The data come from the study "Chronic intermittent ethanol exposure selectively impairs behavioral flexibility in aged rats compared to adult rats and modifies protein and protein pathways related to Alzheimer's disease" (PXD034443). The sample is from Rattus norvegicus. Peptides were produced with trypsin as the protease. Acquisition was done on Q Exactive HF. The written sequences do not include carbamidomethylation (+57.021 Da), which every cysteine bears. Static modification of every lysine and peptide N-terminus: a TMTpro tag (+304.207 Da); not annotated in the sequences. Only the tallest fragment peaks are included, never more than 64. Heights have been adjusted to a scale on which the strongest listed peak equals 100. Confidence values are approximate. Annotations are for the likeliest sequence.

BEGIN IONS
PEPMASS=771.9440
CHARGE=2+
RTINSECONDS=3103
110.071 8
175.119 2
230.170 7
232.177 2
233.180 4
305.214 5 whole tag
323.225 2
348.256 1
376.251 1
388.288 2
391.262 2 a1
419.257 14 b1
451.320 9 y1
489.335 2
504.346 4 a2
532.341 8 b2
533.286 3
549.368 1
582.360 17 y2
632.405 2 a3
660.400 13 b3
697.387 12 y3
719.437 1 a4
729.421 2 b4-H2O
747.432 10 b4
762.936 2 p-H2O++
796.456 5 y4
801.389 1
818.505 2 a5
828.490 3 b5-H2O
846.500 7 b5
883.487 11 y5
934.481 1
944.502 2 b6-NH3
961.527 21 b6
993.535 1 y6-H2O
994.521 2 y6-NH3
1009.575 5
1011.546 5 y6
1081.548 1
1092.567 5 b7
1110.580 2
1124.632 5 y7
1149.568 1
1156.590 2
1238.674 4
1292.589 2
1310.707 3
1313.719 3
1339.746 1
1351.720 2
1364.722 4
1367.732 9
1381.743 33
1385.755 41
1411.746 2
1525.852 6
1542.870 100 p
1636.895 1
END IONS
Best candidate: NLQSVDMK
Confidence in the match: 99%
Monoisotopic mass: 1541.8733 Da
Precursor mass error: +0.1 ppm
Share of listed intensity explained: 63%
Bonds covered: 7 of 7
Protein match: CD44 antigen (Cd44, P26051)
Protein positions: 493-500
Order not fixed by the main ion series: none